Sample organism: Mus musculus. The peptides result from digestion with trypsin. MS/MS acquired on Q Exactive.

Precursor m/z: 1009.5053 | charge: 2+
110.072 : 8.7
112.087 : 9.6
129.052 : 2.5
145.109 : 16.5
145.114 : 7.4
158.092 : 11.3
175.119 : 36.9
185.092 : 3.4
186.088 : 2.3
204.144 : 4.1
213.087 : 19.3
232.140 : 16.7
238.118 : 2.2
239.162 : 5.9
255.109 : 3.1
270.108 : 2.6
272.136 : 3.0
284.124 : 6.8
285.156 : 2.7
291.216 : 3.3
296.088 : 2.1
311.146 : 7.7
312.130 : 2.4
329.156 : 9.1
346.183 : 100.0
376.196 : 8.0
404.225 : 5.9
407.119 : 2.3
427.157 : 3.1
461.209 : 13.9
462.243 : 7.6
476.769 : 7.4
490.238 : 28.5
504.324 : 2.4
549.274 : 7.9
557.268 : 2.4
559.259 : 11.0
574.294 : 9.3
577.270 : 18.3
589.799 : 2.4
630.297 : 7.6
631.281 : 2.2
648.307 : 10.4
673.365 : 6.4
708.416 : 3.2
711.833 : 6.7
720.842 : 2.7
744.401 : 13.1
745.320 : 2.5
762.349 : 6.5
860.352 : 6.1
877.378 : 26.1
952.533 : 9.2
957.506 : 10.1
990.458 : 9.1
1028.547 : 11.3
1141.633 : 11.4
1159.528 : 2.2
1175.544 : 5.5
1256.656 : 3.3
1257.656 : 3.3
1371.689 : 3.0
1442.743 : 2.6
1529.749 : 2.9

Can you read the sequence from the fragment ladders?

Precursor: m/z 1009.5053; charge: 2+; neutral mass: 2016.996 Da.

Stepping through the y ions from the C-terminus, beginning from water plus a proton (19.018):
y1 175.119: +156.101 = R
y3 346.183: +171.064 = possibly G + N (order not shown)
y4 461.209: +115.026 = D
y5 574.294: +113.085 = L/I
y6 673.365: +99.071 = V
y7 744.401: +71.036 = A
y9 957.506: +213.105 = possibly G + R, or N + V (order not shown)
y10 1028.547: +71.041 = A
y11 1141.633: +113.086 = L/I
y12 1256.656: +115.023 = D
Gap between the last y ion and the whole peptide (MH+): 761.35 = a gap, not read here

Here is the b series, read from the N-terminus and starting from a proton (1.007):
b1 232.140: +231.133 = S with the terminal +144.10
b3 376.196: +144.056 = possibly G + S (order not shown)
b4 490.238: +114.042 = N
b5 577.270: +87.032 = S
b6 648.307: +71.037 = A
b7 762.349: +114.042 = N
b8 877.378: +115.029 = D
b9 990.458: +113.080 = L/I
b11 1175.544: +185.086 = possibly A + N, or G + Q (order not shown)

Joining the ladders at b 1175.544 and y 957.506: 114.04 = N
Joining the ladders at b 1175.544 and y 744.401: 99.07 = V

These steps get as far as [iTRAQ4plex]-S(144.056 Da)NSANDLANVAVLD(171.064 Da)R, leaving the gaps open. Each L may be isoleucine.

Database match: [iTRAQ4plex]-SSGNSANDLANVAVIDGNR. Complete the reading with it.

144.056 = SG (calculated 144.053)
171.064 = GN (calculated 171.064)
Whole peptide: calculated 2016.995 Da, measured 2016.996.

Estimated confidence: near certain, 99%
Peak labels:
- immonium R-NH3, 112.087
- whole tag, 145.109
- y1-NH3, 158.092
- y1, 175.119
- int AN, 186.088
- a1, 204.144
- b1, 232.140
- y2-NH3, 272.136
- int ANV, 285.156
- y3-NH3, 329.156
- y3, 346.183
- b3, 376.196
- y4, 461.209
- a4, 462.243
- b4, 490.238
- a5, 549.274
- y5-NH3, 557.268
- b5-H2O, 559.259
- y5, 574.294
- b5, 577.270
- b6-H2O, 630.297
- b6-NH3, 631.281
- b6, 648.307
- y6, 673.365
- y7, 744.401
- b7-NH3, 745.320
- b7, 762.349
- b8-NH3, 860.352
- b8, 877.378
- y9, 957.506
- b9, 990.458
- y10, 1028.547
- y11, 1141.633
- b11, 1175.544
- y12, 1256.656
- y12 isotope, 1257.656